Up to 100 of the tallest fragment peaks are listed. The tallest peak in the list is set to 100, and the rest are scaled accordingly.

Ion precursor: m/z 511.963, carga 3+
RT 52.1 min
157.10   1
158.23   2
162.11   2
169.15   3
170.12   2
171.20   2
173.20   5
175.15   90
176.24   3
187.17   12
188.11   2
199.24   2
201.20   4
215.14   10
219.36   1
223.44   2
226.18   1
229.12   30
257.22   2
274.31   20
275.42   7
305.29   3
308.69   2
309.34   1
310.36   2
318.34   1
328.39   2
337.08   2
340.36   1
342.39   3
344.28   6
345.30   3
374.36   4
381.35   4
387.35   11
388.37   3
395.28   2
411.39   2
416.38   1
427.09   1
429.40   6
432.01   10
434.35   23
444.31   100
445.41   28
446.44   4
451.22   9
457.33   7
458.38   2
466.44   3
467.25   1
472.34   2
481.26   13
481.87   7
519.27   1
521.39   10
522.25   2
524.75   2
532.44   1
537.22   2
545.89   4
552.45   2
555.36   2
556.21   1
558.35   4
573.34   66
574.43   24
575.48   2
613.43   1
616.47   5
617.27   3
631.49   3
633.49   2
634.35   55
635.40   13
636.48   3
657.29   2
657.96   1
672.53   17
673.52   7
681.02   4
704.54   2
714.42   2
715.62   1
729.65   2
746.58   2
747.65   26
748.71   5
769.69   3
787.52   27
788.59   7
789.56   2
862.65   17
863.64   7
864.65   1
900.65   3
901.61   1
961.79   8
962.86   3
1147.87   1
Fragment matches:
y1: 175.15
y2-NH3: 257.22
y2: 274.31
y6²⁺: 337.08
y3: 387.35
y3 iso1: 388.37
b5²⁺: 432.01
b1: 434.35
y4: 444.31
y4 iso1: 445.41
y8²⁺: 451.22
b6²⁺: 481.26
b2: 521.39
b2 iso1: 522.25
b7²⁺: 545.89
y5: 573.34
b3-H2O: 616.47
b3: 634.35
b3 iso1: 635.40
y6: 672.53
y6 iso1: 673.52
b4: 747.65
b4 iso1: 748.71
y7: 787.52
y7 iso1: 788.59
b5: 862.65
b5 iso1: 863.64
y8: 900.65
y8 iso1: 901.61
b6: 961.79
b6 iso1: 962.86
Top hit: [iTRAQ8plex]-ESIIDVEGIVR
Assignment confidence: 99%
Mods: an iTRAQ 8-plex tag on the N-terminus; Molecular formula: C60[13C]7H116N17[15N]O22; Calculated mass: 1532.8717 Da; Share of listed intensity explained: 71%; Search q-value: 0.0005; Precursor neutral mass: 1532.867 Da

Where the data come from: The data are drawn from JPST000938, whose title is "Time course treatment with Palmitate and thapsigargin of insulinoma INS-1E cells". Sample source (organism): Rattus rattus. Recorded for this sample: material: INS-1E insulinoma cells; strain: INS-1E. Digestion enzyme: trypsin. Fragmentation: CID; instrument: LTQ Orbitrap Velos. Fragment masses are of low resolution, good to about 0.5 m/z.